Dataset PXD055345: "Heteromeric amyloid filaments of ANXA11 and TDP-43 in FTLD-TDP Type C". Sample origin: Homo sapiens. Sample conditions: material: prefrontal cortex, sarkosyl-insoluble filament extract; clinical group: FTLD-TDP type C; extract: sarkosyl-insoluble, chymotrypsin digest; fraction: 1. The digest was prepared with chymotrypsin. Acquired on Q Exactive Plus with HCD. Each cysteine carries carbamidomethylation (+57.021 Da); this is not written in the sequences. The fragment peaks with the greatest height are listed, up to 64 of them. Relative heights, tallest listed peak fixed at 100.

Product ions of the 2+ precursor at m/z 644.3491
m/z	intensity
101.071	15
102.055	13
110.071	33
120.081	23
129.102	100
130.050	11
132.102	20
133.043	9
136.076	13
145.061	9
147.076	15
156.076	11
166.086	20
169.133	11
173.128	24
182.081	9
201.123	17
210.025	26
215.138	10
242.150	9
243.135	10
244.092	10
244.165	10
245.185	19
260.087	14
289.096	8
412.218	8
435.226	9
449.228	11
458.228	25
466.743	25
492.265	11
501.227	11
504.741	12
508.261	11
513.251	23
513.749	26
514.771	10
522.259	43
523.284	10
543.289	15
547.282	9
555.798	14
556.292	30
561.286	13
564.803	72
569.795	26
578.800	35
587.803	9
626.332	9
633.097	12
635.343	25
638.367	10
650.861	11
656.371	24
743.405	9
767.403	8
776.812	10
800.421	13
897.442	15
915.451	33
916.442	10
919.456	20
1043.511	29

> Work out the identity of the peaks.
132.102 [y1 +L], 245.185 [y2 +L], 543.289 [b4], 656.371 [b5 +I], 743.405 [b6 +S], 800.421 [b7 +G], 915.451 [b8 +D], 458.228 [b8++], 1043.511 [b9 +Q], 522.259 [b9++], 578.800 [b10++ +L], 638.367 [b5-H2O], 897.442 [b8-H2O], 449.228 [b8-H2O++], 513.251 [b9-H2O++], 513.749 [b9-NH3++], 569.795 [b10-H2O++], 102.055 [a1], 635.343 [parent-H2O++], 260.087 [int(SGD)], 101.071 [imm Q]

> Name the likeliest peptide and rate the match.
1. EREKISGDQLL, probability 0.99

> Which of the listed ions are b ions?
b4, b5, b6, b7, b8, b9 and b10.

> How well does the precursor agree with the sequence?
Against the calculated m/z of 644.3488, the error is +0.5 ppm.

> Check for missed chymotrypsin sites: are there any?
The number of missed sites is 1: after L10.